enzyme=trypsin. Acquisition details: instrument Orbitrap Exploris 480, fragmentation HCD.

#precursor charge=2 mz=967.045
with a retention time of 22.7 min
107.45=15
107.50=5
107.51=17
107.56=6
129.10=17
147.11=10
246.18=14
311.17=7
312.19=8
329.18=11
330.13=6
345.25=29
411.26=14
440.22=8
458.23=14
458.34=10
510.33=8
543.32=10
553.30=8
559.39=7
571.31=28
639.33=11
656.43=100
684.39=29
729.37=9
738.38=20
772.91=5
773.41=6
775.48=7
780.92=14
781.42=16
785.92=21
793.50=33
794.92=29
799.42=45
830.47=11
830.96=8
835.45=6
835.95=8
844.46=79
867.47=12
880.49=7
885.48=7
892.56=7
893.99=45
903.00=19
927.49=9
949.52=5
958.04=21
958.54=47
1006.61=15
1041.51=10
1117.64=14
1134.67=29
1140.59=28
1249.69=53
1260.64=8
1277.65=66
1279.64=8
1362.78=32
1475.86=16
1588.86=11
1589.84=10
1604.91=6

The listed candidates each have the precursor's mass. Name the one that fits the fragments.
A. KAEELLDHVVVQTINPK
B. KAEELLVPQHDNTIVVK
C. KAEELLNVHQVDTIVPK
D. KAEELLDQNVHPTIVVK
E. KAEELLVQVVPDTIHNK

KAEELLDQNVHPTIVVK, choice D.

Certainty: very high
Identified fragments: {"129.10": "y1-H2O", "147.11": "y1", "246.18": "y2", "311.17": "b3-H2O", "312.19": "int PTI", "329.18": "b3", "330.13": "int AEE", "345.25": "y3", "411.26": "int PTIV", "440.22": "b4-H2O", "458.23": "b4", "458.34": "y4", "510.33": "int PTIVV", "543.32": "a5", "553.30": "b5-H2O", "559.39": "y5", "571.31": "b5", "639.33": "b11(2+)", "656.43": "y6", "684.39": "b6", "729.37": "b13-H2O(2+)", "738.38": "b13(2+)", "775.48": "y7-H2O", "785.92": "b14-H2O(2+)", "793.50": "y7", "794.92": "b14(2+)", "799.42": "b7", "835.45": "b15-H2O(2+)", "835.95": "b15-NH3(2+)", "844.46": "b15(2+)", "867.47": "y15(2+)", "885.48": "b16-NH3(2+)", "892.56": "y8", "893.99": "b16(2+)", "903.00": "y16(2+)", "958.04": "precursor-H2O(2+)", "958.54": "precursor-NH3(2+)", "1006.61": "y9", "1117.64": "y10-NH3", "1134.67": "y10", "1140.59": "b10", "1249.69": "y11", "1277.65": "b11", "1362.78": "y12", "1475.86": "y13", "1604.91": "y14"}